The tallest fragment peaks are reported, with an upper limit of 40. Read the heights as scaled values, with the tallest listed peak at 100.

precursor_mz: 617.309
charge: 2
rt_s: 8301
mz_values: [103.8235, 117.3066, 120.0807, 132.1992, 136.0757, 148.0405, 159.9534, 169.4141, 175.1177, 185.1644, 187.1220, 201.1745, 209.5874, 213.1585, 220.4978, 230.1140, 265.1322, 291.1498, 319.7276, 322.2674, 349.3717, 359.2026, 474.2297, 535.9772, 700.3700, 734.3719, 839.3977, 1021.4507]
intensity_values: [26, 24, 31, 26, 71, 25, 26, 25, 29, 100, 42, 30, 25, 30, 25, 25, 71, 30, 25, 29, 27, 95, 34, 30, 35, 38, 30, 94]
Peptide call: VLDGDFLDPSR [secure]
Elemental formula: C54H84N14O19 | Calculated monoisotopic mass: 1232.6037 Da | Explained intensity: 41% | Bonds covered: 5 of 10 | From protein: Uncharacterized protein (LOC112292586, A0A2K1JCT9) | Position in protein: 56-66 | Protein's organism: Physcomitrium patens
Annotation:
| m/z | ion |
|---|---|
| 175.1177 | y1 |
| 359.2026 | y3 |
| 474.2297 | y4 |
| 734.3719 | y6 |
| 1021.4507 | y9 |
| 213.1585 | b2 |
| 185.1644 | a2 |
| 120.0807 | imm F |

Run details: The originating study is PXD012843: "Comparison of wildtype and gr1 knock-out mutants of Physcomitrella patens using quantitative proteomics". In terms of species, the sample is from Physcomitrium patens. The sample: material: protonema; treatment: high light; time: 1 h; mixed genotypes: wild type background (plastid roGFP2 sensor line) and gr1 knockout. The protease used was trypsin. Spectra were recorded on Q Exactive using HCD fragmentation.